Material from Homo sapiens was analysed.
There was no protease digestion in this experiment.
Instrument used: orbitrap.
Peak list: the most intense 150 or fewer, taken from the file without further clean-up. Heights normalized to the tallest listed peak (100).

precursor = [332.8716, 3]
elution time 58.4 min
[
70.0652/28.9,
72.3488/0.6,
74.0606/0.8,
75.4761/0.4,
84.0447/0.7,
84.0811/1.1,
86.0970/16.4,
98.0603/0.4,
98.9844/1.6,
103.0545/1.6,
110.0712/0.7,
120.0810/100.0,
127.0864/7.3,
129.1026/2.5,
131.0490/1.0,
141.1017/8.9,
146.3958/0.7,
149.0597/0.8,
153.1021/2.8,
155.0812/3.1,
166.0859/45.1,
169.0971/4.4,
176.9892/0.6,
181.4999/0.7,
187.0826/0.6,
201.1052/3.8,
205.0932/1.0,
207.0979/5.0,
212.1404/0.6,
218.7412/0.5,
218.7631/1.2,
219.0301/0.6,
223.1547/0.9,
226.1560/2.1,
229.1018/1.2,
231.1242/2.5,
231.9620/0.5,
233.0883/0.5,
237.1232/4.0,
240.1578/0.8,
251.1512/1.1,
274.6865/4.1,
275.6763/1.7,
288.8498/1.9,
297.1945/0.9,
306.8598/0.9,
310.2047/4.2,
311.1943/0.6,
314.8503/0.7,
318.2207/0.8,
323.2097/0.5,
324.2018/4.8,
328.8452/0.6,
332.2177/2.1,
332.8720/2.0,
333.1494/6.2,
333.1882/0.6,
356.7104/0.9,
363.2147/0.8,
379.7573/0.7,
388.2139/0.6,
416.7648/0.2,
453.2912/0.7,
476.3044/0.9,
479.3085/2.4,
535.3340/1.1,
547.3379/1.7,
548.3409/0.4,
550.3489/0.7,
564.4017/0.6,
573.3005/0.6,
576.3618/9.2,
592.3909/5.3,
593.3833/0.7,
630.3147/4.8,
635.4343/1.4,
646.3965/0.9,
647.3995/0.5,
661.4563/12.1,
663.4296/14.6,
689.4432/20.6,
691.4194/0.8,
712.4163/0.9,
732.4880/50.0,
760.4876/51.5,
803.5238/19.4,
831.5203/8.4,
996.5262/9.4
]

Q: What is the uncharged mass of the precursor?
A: It is 995.593 Da, since (m/z − 1.00728) × 3 gives that value.

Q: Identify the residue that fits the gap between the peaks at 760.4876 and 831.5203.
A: It works out to 71.0327, which fits alanine (A) (residue mass 71.0371).

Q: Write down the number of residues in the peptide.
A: It has 9 residues.

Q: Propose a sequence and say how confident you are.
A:
* APKRPPLAF (confidence 99%)

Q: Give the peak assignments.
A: imm. P = 70.0652 | imm. K-17 = 84.0811 | imm. L/I = 86.0970 | imm. F = 120.0810 | a2 = 141.1017 | y1 = 166.0859 | b2 = 169.0971 | internal-PK = 226.1560 | y2 = 237.1232 | b5(2+) = 275.6763 | b3 = 297.1945 | b6(2+) = 324.2018 | parent(3+) = 332.8720 | b4 = 453.2912 | internal-PKRP = 479.3085 | b5 = 550.3489 | internal-PKRPP = 576.3618 | internal-PKRPPL = 689.4432 | a7 = 732.4880 | b7 = 760.4876 | a8 = 803.5238 | b8 = 831.5203

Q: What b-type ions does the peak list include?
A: b2, b3, b4, b5, b6, b7 and b8.

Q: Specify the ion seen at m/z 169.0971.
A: The annotation at m/z 169.0971 is b2, which stands for the first 2 residues (AP), charge 1+.

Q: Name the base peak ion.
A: The peak at m/z 120.0810 comes from imm. F, that is, the immonium ion of phenylalanine.

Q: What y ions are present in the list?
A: y1 and y2.